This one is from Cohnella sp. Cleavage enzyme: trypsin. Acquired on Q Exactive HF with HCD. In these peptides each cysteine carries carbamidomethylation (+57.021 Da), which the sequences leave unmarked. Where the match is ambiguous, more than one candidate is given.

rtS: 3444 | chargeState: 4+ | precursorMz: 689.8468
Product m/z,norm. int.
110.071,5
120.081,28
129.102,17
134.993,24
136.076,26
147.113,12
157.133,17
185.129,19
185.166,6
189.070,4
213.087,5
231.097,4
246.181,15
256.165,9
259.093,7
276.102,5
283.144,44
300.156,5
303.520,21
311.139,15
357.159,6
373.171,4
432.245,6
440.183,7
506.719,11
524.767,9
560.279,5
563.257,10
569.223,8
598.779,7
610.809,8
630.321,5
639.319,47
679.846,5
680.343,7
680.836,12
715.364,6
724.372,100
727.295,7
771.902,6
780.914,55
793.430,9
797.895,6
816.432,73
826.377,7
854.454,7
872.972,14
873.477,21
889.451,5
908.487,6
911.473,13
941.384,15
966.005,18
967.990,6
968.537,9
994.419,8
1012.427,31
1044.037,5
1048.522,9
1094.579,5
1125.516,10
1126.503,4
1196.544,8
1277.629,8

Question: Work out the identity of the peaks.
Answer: 147.113 [y1] | 246.181 [y2] | 432.245 [y4] | 854.454 [y7] | 911.473 [y8] | 1048.522 [y9] | 524.767 [y9^2+] | 560.279 [y10^2+] | 610.809 [y11^2+] | 1277.629 [y12] | 639.319 [y12^2+] | 724.372 [y14^2+] | 780.914 [y15^2+] | 816.432 [y16^2+] | 872.972 [y17^2+] | 908.487 [y18^2+] | 966.005 [y19^2+] | 1044.037 [y21^2+] | 1094.579 [y22^2+] | 311.139 [b2] | 440.183 [b3] | 569.223 [b4] | 727.295 [b6] | 941.384 [b8] | 1012.427 [b9] | 1125.516 [b10] | 1196.544 [b11] | 129.102 [y1-H2O] | 630.321 [y12-H2O^2+] | 679.846 [y13-H2O^2+] | 680.343 [y13-NH3^2+] | 715.364 [y14-H2O^2+] | 771.902 [y15-H2O^2+] | 994.419 [b9-H2O] | 283.144 [a2] | 157.133 [int. AL-CO] | 185.129 [int. AL] | 189.070 [int. GM] | 213.087 [int. ET-H2O] | 231.097 [int. ET] | 256.165 [int. ALA] | 259.093 [int. EE] | 300.156 [int. DAL] | 373.171 [int. TGVD] | 110.071 [imm H] | 120.081 [imm F] | 136.076 [imm Y] | 873.477 [y17^2+ isotope]

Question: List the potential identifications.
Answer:
- FYEETGVDALAIAVGTAHGMYKGEVK (confident, 99%)

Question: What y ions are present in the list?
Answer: y1, y2, y4, y7, y8, y9, y10, y11, y12, y14, y15, y16, y17, y18, y19, y21 and y22.